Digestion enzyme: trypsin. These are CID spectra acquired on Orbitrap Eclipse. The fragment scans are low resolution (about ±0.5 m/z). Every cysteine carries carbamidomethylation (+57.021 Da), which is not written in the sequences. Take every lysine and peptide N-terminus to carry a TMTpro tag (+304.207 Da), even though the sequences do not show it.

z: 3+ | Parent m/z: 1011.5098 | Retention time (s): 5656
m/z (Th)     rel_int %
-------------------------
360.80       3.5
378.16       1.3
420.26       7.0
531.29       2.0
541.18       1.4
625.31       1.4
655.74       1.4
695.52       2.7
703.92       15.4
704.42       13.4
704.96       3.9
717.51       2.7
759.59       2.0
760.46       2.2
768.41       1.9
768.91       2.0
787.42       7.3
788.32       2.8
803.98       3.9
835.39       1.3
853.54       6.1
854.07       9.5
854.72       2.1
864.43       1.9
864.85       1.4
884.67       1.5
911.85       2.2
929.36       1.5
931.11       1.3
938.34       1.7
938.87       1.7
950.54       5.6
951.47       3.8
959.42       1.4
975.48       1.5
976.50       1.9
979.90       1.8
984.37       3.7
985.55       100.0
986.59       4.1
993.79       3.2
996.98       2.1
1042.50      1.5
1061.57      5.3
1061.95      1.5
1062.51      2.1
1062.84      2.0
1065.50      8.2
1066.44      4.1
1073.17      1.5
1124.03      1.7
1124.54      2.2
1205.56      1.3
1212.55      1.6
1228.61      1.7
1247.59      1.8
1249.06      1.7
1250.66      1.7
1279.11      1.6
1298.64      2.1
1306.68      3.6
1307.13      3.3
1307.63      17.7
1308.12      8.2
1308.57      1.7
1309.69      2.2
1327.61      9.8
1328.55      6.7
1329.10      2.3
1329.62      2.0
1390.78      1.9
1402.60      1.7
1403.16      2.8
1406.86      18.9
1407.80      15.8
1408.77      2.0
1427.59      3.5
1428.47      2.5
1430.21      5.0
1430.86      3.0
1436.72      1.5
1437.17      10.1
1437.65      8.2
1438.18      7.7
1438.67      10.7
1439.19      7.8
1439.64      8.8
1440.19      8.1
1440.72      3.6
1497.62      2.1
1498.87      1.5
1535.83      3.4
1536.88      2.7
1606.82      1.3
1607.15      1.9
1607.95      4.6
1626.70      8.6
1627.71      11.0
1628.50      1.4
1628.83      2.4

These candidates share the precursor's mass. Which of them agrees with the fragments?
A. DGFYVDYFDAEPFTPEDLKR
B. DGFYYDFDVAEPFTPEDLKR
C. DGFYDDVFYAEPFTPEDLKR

B
Ion matches (b and y): 20 for A, 27 for B and 22 for C.

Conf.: secure
Labelled peaks: 360.80 y3(2+), 420.26 b1, 531.29 y6(2+), 703.92 y9(2+), 787.42 b4, 788.32 b4 iso1, 950.54 b5, 951.47 b5 iso1, 1061.57 y6, 1065.50 b6, 1066.44 b6 iso1, 1307.63 y19(2+), 1327.61 b8, 1328.55 b8 iso1, 1406.86 y9, 1407.80 y9 iso1, 1497.62 b10, 1535.83 y10, 1536.88 y10 iso1, 1626.70 b11